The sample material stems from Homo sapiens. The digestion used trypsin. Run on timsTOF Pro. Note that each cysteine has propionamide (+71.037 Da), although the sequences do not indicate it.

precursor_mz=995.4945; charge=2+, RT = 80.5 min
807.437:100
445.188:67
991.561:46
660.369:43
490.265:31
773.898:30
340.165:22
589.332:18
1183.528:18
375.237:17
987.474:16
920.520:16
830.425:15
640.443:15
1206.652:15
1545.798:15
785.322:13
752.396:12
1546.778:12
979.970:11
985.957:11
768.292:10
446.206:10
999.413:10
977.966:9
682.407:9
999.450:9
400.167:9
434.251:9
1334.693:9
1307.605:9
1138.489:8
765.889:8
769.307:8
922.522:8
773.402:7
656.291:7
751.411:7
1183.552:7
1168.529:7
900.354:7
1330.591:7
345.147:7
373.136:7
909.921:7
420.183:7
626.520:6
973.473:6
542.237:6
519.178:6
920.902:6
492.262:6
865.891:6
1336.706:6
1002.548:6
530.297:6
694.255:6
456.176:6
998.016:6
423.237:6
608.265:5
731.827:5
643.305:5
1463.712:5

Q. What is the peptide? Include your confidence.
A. VGCNPNEDVAIFAVDSLR 99%

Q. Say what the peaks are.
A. y3 = 375.24, y4 = 490.27, y5 = 589.33, y6 = 660.37, y7 = 807.44, y8 = 920.52, y9 = 991.56, y12 = 1334.69, y14 = 1545.80, y14²⁺ = 773.40, y15²⁺ = 830.43, b4 = 445.19, b5 = 542.24, b6 = 656.29, b7 = 785.32, b8 = 900.35, b9 = 999.41, b11 = 1183.55, b7-NH3 = 768.29, internal PNED = 456.18

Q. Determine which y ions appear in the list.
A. y3, y4, y5, y6, y7, y8, y9, y12, y14 and y15.